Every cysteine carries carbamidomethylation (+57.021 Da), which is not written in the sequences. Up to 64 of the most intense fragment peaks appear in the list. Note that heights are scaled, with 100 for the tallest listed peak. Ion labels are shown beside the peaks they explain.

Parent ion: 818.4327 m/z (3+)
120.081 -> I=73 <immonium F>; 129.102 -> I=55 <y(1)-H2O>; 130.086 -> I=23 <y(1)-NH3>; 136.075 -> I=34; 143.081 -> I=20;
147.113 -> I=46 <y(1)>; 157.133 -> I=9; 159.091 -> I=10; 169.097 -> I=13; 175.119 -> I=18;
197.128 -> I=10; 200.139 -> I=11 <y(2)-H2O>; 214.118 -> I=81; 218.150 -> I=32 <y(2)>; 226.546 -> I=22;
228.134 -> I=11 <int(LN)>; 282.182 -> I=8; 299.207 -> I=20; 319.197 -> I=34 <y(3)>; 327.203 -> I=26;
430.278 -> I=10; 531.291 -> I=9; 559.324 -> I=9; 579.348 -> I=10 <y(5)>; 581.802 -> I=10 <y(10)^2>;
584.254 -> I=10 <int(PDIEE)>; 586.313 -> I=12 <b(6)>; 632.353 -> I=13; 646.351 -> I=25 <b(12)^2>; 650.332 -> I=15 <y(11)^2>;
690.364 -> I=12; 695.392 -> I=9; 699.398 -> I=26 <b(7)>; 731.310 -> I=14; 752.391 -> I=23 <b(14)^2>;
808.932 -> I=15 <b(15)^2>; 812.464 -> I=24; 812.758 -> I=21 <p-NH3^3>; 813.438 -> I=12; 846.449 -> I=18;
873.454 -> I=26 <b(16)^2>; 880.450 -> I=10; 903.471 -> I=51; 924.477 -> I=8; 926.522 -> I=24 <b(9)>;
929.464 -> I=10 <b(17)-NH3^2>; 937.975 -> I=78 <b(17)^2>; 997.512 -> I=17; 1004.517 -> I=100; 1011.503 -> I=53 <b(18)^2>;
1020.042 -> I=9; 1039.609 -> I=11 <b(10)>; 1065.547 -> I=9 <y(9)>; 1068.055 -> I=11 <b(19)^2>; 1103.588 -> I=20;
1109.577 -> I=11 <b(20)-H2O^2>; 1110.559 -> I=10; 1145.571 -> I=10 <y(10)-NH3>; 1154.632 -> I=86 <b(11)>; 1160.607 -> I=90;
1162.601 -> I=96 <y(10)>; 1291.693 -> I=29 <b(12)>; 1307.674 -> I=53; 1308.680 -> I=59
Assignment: RGALMGILNIDHPDIEEFITAK [0.98]
Mods: none | Explained intensity: 52% | Bonds covered: 15 of 21 | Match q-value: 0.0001 | Protein: Vitamin B12-dependent ribonucleotide reductase (Ferpe_0850, H9UBS3)

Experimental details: The sample originates from Fervidobacterium pennivorans DSM 9078. Sample conditions: strain: DSM 9078; genome: CP003260. Digestion was done with trypsin. The instrument was Orbitrap Exploris 480.